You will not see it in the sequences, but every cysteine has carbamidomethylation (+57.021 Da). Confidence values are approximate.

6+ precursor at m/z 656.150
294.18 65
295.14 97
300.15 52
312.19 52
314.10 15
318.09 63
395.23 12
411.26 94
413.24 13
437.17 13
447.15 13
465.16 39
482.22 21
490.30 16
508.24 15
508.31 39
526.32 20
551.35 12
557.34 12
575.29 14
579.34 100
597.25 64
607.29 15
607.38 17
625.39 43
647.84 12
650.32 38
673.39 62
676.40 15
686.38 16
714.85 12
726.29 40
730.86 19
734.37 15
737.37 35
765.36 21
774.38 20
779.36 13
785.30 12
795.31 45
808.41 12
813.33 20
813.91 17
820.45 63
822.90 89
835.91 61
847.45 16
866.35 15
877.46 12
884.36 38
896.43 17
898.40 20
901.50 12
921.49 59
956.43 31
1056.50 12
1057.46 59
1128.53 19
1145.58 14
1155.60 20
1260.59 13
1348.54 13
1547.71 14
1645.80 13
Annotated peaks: y6+ 557.34, y7+ 686.38, y9+ 901.50, y11+ 1145.58, y12+ 1260.59, y14++ 730.86, y15++ 774.38, y16++ 822.90, b3+ 312.19, b4+ 413.24, b5+ 526.32, b6+ 625.39, y16-H2O++ 813.91, b3-H2O+ 294.18, b4-H2O+ 395.23, b5-H2O+ 508.31, b6-H2O+ 607.38, internal-SDD 318.09, internal-PTLV 411.26, internal-FSDD 465.16, internal-PPSAE 482.22, internal-PTLVPA 579.34, internal-PPSAED 597.25
Sequence: TLPTLVPAPPSAEDESAFSDDFPSSLDEDSKEGGAKPK
Certainty: probable, 90%
Elemental formula: C171H263N41O65
Theoretical neutral mass: 3930.8535 Da
Source protein: Ankyrin-2 (Ank2, Q8C8R3)
Protein's organism: Mus musculus
Precursor neutral mass: 3930.856 Da

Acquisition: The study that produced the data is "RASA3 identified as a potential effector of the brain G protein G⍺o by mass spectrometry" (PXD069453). Sample origin: Mus musculus. Conditions of this sample: material: whole brain lysate immunoprecipitate; treatment: control IgG IP; extract: gel plug in-gel tryptic digest. The proteins had been digested by trypsin. Acquired on Q Exactive Plus.